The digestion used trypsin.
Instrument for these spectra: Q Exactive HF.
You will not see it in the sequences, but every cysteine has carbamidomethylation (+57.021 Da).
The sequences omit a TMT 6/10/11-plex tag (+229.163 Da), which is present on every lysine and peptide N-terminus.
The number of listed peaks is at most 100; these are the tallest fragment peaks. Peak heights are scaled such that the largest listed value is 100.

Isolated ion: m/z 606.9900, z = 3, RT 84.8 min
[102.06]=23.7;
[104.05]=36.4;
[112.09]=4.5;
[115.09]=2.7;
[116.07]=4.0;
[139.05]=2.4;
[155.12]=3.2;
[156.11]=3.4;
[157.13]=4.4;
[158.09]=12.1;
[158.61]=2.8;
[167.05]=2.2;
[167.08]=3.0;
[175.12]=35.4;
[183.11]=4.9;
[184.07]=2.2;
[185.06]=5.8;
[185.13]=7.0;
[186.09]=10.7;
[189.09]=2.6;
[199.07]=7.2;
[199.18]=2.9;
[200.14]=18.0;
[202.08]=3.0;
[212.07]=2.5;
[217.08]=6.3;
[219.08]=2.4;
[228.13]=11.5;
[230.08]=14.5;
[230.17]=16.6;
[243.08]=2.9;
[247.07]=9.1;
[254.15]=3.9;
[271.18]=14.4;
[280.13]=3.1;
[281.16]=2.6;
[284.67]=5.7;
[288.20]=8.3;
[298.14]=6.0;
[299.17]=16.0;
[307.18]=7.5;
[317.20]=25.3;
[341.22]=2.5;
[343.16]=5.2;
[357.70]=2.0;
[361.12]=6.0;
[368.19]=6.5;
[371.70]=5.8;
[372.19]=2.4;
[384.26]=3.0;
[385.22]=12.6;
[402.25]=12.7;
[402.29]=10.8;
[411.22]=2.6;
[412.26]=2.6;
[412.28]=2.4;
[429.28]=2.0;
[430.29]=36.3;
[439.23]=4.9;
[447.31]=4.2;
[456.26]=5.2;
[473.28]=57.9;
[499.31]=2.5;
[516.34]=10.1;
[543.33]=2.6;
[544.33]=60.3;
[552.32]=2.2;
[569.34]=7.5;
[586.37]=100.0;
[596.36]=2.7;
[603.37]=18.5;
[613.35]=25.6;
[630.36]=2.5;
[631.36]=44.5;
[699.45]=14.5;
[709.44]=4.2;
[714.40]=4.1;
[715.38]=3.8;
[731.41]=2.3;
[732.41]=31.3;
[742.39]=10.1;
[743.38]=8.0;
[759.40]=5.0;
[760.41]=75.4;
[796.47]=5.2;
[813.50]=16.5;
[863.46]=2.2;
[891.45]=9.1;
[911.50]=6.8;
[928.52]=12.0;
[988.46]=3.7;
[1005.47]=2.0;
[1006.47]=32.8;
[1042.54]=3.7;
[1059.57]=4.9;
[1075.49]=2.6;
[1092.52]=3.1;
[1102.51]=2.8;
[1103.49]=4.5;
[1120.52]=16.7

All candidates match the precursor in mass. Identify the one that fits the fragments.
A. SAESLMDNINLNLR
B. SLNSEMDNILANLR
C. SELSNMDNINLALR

SLNSEMDNILANLR, labeled B.

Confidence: 90%
Annotation:
ion	m/z
y1	175.12
y2	288.20
y3	402.25
y4	473.28
y5	586.37
y6	699.45
y7	813.50
y8	928.52
y9	1059.57
b1	317.20
b2	430.29
b3	544.33
b4	631.36
b5	760.41
b6	891.45
b7	1006.47
b8	1120.52
y1-NH3	158.09
y2-NH3	271.18
y3-NH3	385.22
y4-NH3	456.26
y5-NH3	569.34
y7-NH3	796.47
y8-NH3	911.50
y9-NH3	1042.54
b2-H2O	412.28
b4-H2O	613.35
b5-H2O	742.39
b5-NH3	743.38
b7-H2O	988.46
b8-H2O	1102.51
b8-NH3	1103.49
a2	402.29
a3	516.34
a4	603.37
a5	732.41
a6	863.46
a8	1092.52
internal LA-CO	157.13
internal NS-H2O	184.07
internal LA	185.13
internal AN	186.09
internal SE-CO	189.09
internal SE-H2O	199.07
internal LN-CO	200.14
internal NS	202.08
internal SE	217.08
internal MD-CO	219.08
internal LN	228.13
internal DN	230.08
internal MD	247.07
internal LAN	299.17
internal NIL	341.22
internal DNI	343.16
internal MDN	361.12
internal NILA	412.26
imm. E	102.06
imm. M	104.05
imm. R-NH3	112.09
intact tag	230.17